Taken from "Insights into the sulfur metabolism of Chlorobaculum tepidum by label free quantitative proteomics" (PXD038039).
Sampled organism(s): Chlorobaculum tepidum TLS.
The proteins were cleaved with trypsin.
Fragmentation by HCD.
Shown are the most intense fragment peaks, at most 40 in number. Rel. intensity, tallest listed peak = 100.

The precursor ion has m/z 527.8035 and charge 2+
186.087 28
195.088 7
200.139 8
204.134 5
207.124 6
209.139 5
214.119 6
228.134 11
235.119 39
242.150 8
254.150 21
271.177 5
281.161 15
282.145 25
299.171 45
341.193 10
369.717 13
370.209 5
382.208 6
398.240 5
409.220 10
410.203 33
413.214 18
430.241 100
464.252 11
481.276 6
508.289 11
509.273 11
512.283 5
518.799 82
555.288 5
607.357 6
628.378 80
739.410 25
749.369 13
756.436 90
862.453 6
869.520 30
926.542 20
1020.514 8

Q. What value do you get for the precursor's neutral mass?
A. 1053.592 Da, from (m/z − 1.00728) × 2.

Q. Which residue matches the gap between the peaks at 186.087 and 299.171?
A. The gap is 113.084, which matches leucine or isoleucine (L/I), residue mass 113.084.

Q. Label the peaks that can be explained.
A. {"y4+": 430.241, "y6+ +VV": 628.378, "y7+ +Q": 756.436, "y8+ +I": 869.520, "y9+ +G": 926.542, "b2+ +QG": 186.087, "b3+ +I": 299.171, "y4-NH3+": 413.214, "y5-NH3+": 512.283, "y7-NH3+": 739.410, "y7-H2O++": 369.717, "y7-NH3++": 370.209, "b3-H2O+": 281.161, "b3-NH3+": 282.145, "b4-H2O+": 409.220, "b4-NH3+": 410.203, "b5-H2O+": 508.289, "b5-NH3+": 509.273, "b6-H2O+": 607.357, "a3+": 271.177, "p-H2O++": 518.799, "int(QV-CO)": 200.139, "int(QV)": 228.134, "int(IQ)": 242.150, "int(GIQV)": 398.240}

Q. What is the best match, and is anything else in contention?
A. QGIQVVPSAR (0.99)

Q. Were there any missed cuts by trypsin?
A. Count: 0.

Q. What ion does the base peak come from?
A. The peak at m/z 430.241 belongs to y4+, i.e. the last 4 residues (PSAR), charge 1+.